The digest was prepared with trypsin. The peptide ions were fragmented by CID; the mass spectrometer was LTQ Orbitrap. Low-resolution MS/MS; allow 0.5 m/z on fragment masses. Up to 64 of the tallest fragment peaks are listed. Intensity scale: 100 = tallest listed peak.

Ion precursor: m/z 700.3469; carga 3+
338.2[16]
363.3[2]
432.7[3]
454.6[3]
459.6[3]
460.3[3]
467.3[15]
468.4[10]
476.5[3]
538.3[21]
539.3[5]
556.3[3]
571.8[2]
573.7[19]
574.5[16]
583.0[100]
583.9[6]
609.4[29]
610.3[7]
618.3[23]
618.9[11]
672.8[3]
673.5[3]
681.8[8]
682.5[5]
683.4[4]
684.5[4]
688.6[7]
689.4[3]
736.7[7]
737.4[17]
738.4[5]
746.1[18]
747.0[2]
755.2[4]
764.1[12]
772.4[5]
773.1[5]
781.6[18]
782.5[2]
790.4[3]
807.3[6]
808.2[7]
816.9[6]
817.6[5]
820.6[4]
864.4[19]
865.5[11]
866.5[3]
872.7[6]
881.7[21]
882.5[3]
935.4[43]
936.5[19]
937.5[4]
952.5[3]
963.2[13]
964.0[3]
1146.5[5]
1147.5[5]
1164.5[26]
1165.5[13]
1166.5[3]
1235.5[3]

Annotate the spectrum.
ion	m/z
y2	338.2
b4	460.3
y3	467.3
y4	538.3
y4 13C	539.3
b5-NH3	556.3
y10 2+	583.0
y5	609.4
y5 13C	610.3
y11 2+ or b11 2+	618.3
y6	737.4
y6 13C	738.4
b13 2+	746.1
y13 2+	764.1
b14 2+	781.6
b15 2+	816.9
y14 2+	820.6
b7	864.4
b16 2+	881.7
b8	935.4
b8 13C	936.5
y8	952.5
b17 2+	963.2
y10	1164.5
y10 13C	1165.5
y11	1235.5

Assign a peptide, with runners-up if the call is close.
KMTVIQYAPDSQQAAEYR
ID confidence: 0.99
Runners-up: none

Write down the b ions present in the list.
b4, b7, b8, b13, b14, b15, b16 and b17.

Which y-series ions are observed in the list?
y2, y3, y4, y5, y6, y8, y10, y11, y13 and y14.